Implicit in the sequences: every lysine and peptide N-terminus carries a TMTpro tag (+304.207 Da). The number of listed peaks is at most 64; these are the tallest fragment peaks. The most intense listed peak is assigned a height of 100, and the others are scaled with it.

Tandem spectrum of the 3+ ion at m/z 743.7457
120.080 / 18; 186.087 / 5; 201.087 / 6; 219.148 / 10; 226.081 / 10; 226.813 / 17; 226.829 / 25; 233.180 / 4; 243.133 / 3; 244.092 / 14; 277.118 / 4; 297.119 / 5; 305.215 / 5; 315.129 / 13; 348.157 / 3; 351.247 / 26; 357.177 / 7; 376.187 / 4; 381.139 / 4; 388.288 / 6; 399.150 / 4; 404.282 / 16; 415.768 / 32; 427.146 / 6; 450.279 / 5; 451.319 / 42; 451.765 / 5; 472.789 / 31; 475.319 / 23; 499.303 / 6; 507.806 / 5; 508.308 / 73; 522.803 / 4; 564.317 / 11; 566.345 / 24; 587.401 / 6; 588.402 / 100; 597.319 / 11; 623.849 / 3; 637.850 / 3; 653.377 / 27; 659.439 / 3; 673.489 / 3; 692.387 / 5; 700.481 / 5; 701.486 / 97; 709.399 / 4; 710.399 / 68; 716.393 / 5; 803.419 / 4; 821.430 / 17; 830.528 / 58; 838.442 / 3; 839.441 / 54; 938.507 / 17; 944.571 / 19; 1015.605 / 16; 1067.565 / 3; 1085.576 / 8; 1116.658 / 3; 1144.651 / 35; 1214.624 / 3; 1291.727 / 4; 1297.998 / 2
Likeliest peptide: VALIENAEFVEGSDK
Estimated confidence: 99%
Modifications: only the fixed ones | Molecular formula: C87[13C]14H163N19[15N]4O32 | Precursor mass error: -1.5 ppm | Bonds covered: 14 of 14 | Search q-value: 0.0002 | Measured neutral mass: 2228.215 Da | Residues the ladder does not order: none
Peak annotations:
451.319 y1
566.345 y2
653.377 y3
710.399 y4
839.441 y5
938.507 y6
1085.576 y7
1214.624 y8
404.282 b1
475.319 b2
588.402 b3
701.486 b4
830.528 b5
944.571 b6
1015.605 b7
1144.651 b8
1291.727 b9
692.387 y4-H2O
1067.565 y7-H2O
673.489 a4
1116.658 a8
186.087 int. NA
201.087 int. AE
226.081 int. EN-H2O
243.133 int. IE
244.092 int. EN
277.118 int. EF
297.119 int. ENA-H2O
315.129 int. ENA
348.157 int. AEF
357.177 int. IEN
376.187 int. EFV
120.080 immonium F
305.215 whole tag

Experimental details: The proteins underwent trypsin digestion. Instrument for these spectra: Orbitrap Fusion Lumos.